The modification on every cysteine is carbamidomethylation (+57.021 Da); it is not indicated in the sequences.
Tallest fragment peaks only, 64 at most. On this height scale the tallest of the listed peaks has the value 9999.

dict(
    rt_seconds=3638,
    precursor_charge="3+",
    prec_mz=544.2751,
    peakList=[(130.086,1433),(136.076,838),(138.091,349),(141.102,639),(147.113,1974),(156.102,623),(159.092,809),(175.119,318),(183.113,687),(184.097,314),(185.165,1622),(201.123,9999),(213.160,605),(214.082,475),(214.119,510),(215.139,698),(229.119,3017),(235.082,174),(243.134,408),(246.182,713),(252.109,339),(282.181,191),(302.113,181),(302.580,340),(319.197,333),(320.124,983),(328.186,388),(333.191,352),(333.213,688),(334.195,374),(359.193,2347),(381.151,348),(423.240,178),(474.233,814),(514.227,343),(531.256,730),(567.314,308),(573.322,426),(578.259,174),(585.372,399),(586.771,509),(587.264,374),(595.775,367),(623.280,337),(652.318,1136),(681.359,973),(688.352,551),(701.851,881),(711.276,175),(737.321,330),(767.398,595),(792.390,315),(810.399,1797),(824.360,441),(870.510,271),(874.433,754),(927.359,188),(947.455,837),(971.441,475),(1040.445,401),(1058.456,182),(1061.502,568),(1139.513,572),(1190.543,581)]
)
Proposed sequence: DLVIENHENSFSVK (high)
Calculated monoisotopic mass: 1629.7999 Da; Precursor mass error: +2.2 ppm; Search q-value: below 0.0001; Protein match: Allene oxide synthase (KK1_042743, A0A151R0R1); Location: 399-412; Neutral mass: 1629.803 Da; Residues the ladder does not order: D1-L2, S10-F11
Fragment matches: 130.086 is y1-NH3; 147.113 is y1; 185.165 is internal-LV-CO; 201.123 is a2; 213.160 is internal-LV; 215.139 is internal-IE-CO; 229.119 is b2; 243.134 is internal-IE; 246.182 is y2; 252.109 is internal-NH; 328.186 is b3; 333.213 is y3; 381.151 is internal-ENH; 474.233 is y8 2+; 531.256 is y9 2+; 567.314 is y5; 586.771 is y10-H2O 2+; 587.264 is y10-NH3 2+; 595.775 is y10 2+; 652.318 is y11 2+; 681.359 is y6; 701.851 is y12 2+; 792.390 is y7-H2O; 810.399 is y7; 947.455 is y8; 1061.502 is y9; 1190.543 is y10

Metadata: The specimen is from Cajanus cajan. Sample details: material: leaf. Proteins were subjected to digestion with trypsin. Instrument used: Q Exactive HF.